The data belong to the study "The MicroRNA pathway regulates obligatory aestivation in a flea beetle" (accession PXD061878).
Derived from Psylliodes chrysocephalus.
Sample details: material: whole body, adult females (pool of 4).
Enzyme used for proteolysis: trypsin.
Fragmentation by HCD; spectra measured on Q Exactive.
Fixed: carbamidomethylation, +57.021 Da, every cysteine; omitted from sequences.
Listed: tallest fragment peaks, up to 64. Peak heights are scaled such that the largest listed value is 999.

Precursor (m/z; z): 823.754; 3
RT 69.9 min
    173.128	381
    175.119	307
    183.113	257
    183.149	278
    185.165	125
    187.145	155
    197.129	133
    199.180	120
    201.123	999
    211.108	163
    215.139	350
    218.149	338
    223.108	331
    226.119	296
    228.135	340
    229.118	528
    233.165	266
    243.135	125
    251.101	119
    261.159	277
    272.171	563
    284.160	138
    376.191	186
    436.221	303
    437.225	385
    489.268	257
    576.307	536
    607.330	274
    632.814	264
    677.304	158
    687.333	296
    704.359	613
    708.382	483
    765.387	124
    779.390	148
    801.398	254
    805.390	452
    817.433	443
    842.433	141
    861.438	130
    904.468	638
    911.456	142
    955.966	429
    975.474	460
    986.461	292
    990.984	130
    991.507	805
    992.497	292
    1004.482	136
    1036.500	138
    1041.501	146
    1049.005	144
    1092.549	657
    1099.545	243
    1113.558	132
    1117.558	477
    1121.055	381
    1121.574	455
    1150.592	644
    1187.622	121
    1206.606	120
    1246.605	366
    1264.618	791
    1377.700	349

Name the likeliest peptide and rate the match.
EVFLDERDIFLTSSLQSAAEAK, secure, 99%

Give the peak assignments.
- 187.15: int(LT-CO)
- 197.13: int(LT-H2O)
- 201.12: a2
- 211.11: b2-H2O
- 215.14: int(LT)
- 218.15: y2
- 229.12: b2
- 233.17: int(FL-CO)
- 261.16: int(FL)
- 376.19: b3
- 436.22: b7-H2O^2
- 489.27: b4
- 576.31: y6
- 632.81: b10^2
- 687.33: y7-NH3
- 704.36: y7
- 817.43: y8
- 904.47: y9
- 986.46: b8-H2O
- 990.98: b17^2
- 991.51: y10
- 1004.48: b8
- 1092.55: y11
- 1099.55: b9-H2O
- 1117.56: b9
- 1121.06: y20^2
- 1187.62: y12-H2O
- 1246.61: b10-H2O
- 1264.62: b10
- 1377.70: b11

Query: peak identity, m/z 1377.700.
mz=1377.700; ion=b11; description=the first 11 residues (EVFLDERDIFL), charge 1+